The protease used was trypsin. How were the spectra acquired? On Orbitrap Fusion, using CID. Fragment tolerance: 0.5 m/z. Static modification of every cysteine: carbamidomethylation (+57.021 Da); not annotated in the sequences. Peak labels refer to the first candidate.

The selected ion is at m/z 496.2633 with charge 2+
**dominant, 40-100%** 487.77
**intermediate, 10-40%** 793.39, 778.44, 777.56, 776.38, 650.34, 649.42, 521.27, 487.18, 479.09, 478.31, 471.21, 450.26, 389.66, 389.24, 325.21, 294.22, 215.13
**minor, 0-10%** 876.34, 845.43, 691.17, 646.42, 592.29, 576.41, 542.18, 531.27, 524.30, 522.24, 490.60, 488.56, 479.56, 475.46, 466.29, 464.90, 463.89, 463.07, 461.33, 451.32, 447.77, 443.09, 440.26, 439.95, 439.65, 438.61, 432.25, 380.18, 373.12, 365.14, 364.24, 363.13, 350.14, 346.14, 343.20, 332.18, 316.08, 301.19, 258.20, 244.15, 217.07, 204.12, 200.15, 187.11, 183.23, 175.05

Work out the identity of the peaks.
187.11: a2, 215.13: b2, 325.21: b3-H2O, 343.20: b3, 389.24: y8^2, 432.25: y4-H2O, 450.26: y4, 451.32: y4 iso1, 471.21: b5, 487.18: p-H2O^2, 521.27: y5, 522.24: y5 iso1, 524.30: b6-H2O, 542.18: b6, 592.29: y6, 649.42: y7, 650.34: y7 iso1, 845.43: b9

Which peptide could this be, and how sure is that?
ITQGAAGM[Oxidation]VK
Match probability: 0.99

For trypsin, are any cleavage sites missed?
It has none.

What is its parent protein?
CBS domain-containing protein (AB1Y20_010711, A0AB34IRJ3), residues 208 to 217.

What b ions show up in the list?
b2, b3, b5, b6 and b9.